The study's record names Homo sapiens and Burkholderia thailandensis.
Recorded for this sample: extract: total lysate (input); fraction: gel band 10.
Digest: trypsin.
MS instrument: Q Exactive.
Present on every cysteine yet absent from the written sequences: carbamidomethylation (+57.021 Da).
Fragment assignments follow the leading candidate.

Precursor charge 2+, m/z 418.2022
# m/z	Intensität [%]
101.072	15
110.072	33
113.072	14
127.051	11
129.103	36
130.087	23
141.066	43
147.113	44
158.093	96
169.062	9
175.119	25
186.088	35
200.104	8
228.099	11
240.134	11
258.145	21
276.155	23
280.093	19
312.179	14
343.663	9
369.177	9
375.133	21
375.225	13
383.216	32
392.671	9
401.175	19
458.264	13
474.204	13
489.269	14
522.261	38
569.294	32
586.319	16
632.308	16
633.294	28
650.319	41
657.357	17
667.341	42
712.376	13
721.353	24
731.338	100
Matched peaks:
y1 147.113
y2 276.155
y3 375.225
y4 522.261
y5 650.319
y6 721.353
b2 186.088
y1-H2O 129.103
y1-NH3 130.087
y2-H2O 258.145
y4-CH4SO 458.264
y5-CH4SO 586.319
y5-H2O 632.308
y5-NH3 633.294
y6-CH4SO 657.357
b2-NH3 169.062
a2 158.093
int AQ 200.104
immonium Q 101.072
Sequences that fit:
- NAQM(ox)VEK 99%
Chemical formula: C33H58N10O13S | Calculated mass: 834.3906 Da | Error: -0.8 ppm | Intensity explained: 51% | Backbone bonds with an ion: 6 of 6